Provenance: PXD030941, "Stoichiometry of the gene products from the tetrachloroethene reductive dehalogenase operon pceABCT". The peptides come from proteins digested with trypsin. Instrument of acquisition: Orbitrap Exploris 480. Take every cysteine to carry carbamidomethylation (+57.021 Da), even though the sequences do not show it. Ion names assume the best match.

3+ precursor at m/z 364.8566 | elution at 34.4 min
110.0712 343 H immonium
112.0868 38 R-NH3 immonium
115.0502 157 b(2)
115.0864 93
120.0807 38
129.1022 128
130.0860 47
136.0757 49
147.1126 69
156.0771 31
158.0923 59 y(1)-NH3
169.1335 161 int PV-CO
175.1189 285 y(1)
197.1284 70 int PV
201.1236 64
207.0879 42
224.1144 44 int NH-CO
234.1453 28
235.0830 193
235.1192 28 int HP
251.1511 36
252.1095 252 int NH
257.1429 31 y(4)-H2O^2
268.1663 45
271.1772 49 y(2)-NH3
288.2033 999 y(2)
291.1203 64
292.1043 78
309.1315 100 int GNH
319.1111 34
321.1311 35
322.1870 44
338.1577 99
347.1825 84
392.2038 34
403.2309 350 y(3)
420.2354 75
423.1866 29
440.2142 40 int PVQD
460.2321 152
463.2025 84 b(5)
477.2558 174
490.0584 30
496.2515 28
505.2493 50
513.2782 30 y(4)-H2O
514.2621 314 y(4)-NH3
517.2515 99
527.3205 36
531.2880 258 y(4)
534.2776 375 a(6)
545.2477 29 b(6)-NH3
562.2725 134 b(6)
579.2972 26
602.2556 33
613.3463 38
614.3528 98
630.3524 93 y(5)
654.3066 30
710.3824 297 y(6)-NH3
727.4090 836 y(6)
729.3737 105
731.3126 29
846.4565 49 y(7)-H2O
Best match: GGNHPVQDLR
Est. probability: 99%
Other possibilities: none in contention
PTMs: none; Chemical formula: C45H73N17O15; Monoisotopic mass: 1091.5472 Da; Cleavages seen: 7 of 9; Stretches of unproven order: N3-H4